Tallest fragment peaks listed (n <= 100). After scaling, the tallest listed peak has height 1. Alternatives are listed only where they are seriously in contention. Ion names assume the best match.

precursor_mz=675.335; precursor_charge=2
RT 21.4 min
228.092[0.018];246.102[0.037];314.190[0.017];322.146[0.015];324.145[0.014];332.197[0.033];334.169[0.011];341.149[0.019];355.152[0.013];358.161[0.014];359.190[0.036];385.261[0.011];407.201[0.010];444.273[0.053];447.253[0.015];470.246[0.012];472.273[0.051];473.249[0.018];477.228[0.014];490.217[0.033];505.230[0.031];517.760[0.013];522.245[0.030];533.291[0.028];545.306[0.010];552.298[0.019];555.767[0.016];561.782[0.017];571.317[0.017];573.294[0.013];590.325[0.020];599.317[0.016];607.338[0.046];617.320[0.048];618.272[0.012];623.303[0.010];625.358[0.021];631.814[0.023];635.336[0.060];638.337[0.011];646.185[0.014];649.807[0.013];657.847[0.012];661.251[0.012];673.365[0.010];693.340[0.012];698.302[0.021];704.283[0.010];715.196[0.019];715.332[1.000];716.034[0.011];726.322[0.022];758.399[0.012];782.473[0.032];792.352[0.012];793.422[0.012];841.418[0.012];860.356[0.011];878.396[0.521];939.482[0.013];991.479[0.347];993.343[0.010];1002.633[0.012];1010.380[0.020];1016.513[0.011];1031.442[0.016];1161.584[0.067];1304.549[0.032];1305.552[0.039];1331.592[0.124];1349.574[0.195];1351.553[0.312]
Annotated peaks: 490.22 (y4), 618.27 (y5), 715.33 (y6), 878.40 (y7), 991.48 (y8), 1161.58 (y10), 631.81 (y11++), 359.19 (b4), 472.27 (b5), 635.34 (b6), 698.30 (y6-NH3), 623.30 (y11-NH3++), 617.32 (b6-H2O), 607.34 (a6)
Candidate: STGLLYPQEADR (prob. 99%)
Modifications: none; Theoretical neutral mass: 1348.6623 Da; Bond coverage: 7 of 11; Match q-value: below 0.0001; Species: Periconia digitata; Residues the ladder does not order: G3-L4, E9-R12

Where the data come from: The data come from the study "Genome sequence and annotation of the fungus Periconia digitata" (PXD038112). Species: Periconia digitata. The proteins underwent trypsin digestion. Spectrometer: timsTOF Pro.